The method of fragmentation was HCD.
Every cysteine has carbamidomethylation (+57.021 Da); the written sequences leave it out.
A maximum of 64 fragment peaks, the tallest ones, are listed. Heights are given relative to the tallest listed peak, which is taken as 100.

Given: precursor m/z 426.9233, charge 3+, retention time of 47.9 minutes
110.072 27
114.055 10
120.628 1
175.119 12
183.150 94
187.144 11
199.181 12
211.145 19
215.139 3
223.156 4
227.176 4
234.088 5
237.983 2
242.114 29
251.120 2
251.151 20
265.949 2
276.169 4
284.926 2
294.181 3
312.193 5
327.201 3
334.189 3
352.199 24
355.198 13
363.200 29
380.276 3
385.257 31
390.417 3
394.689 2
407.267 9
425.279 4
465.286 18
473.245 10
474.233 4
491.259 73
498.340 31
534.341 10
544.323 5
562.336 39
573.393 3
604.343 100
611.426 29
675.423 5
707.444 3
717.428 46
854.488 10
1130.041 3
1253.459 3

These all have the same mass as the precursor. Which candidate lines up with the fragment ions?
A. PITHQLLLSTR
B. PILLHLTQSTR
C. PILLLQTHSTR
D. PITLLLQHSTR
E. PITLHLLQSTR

(E)
b and y ion matches: 5 for A, 5 for B, 4 for C, 7 for D and 12 for E.

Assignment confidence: near certain
Peak identities: 110.072 [imm H]; 175.119 [y(1)]; 183.150 [a(2)]; 187.144 [int(IT-CO)]; 199.181 [int(LL-CO)]; 211.145 [b(2)]; 215.139 [int(IT)]; 223.156 [int(LH-CO)]; 227.176 [int(LL)]; 251.151 [int(LH)]; 276.169 [y(2)]; 294.181 [b(3)-H2O]; 312.193 [b(3)]; 334.189 [int(TLH-H2O)]; 352.199 [int(TLH)]; 363.200 [y(3)]; 407.267 [b(4)-H2O]; 425.279 [b(4)]; 465.286 [int(ITLH)]; 473.245 [y(4)-H2O]; 474.233 [y(4)-NH3]; 491.259 [y(4)]; 534.341 [a(5)]; 544.323 [b(5)-H2O]; 562.336 [b(5)]; 604.343 [y(5)]; 675.423 [b(6)]; 717.428 [y(6)]; 854.488 [y(7)]